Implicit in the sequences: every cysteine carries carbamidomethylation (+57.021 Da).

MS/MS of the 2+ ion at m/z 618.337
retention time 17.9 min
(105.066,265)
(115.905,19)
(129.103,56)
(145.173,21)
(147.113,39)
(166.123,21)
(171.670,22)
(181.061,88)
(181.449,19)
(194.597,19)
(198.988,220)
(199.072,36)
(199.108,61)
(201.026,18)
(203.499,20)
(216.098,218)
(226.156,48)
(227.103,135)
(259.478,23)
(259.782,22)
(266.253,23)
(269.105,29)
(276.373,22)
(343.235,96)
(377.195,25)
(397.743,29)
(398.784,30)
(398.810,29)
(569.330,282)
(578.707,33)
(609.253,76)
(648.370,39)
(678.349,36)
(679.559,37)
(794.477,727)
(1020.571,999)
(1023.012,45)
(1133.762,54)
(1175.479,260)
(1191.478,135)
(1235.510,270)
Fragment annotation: 129.103 y1-18, 147.113 y1, 199.072 b2-17, 199.108 internal PE-28, 216.098 b2, 226.156 internal PK, 227.103 internal PE, 343.235 y3, 397.743 y7^2+, 569.330 y5, 648.370 internal PKPEPV, 678.349 internal PEPKPE, 794.477 y7, 1020.571 y9
Sequences that fit:
* SQPEPKPEPVK (confidence 99%)
PTMs: none | Intensity explained: 60% | Backbone bonds with an ion: 5 of 10 | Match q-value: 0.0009 | Protein: OmpA family protein (FUT82_06060, A0A0B7GTU0) | Precursor neutral mass: 1234.659 Da

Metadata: Sample conditions: organism: Treponema phagedenis; material: cell pellet. The digestion used trypsin. These spectra were measured on Q Exactive.